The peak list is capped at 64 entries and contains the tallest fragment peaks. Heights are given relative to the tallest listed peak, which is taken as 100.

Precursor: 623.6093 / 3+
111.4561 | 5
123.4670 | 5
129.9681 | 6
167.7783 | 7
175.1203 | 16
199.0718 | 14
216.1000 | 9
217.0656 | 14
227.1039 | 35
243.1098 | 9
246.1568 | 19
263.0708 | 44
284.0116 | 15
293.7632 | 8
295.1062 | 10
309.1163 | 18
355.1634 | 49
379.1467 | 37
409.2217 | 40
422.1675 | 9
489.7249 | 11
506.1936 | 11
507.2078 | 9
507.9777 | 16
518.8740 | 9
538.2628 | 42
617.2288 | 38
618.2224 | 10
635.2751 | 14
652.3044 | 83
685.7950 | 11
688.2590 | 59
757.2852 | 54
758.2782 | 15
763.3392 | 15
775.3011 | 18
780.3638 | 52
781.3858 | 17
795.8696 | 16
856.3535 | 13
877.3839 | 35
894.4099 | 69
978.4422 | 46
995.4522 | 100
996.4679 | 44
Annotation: 175.1203 -> y1 | 199.0718 -> b2-CH4SO | 216.1000 -> int(TN) | 227.1039 -> int(PE) | 243.1098 -> int(NQ) | 246.1568 -> y2 | 263.0708 -> b2 | 355.1634 -> int(PEQ) | 409.2217 -> y3 | 489.7249 -> y8-NH3++ | 538.2628 -> y4 | 617.2288 -> b5 | 635.2751 -> y5-NH3 | 652.3044 -> y5 | 688.2590 -> b6 | 757.2852 -> b7-H2O | 758.2782 -> b7-NH3 | 763.3392 -> y6-NH3 | 775.3011 -> b7 | 780.3638 -> y6 | 856.3535 -> b8-H2O | 877.3839 -> y7-NH3 | 894.4099 -> y7 | 978.4422 -> y8-NH3 | 995.4522 -> y8
Sequences that fit:
- M[Oxidation]DPEQASVTNQNEYAR (99%)
Calculated mass: 1867.8007 Da | Precursor mass error: +2.9 ppm | Matched intensity: 76% | Bond coverage: 12 of 15 | Protein's organism: Homo sapiens | Measured neutral mass: 1867.806 Da

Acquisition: The sample was sourced from Homo sapiens. Precursors were fragmented using HCD.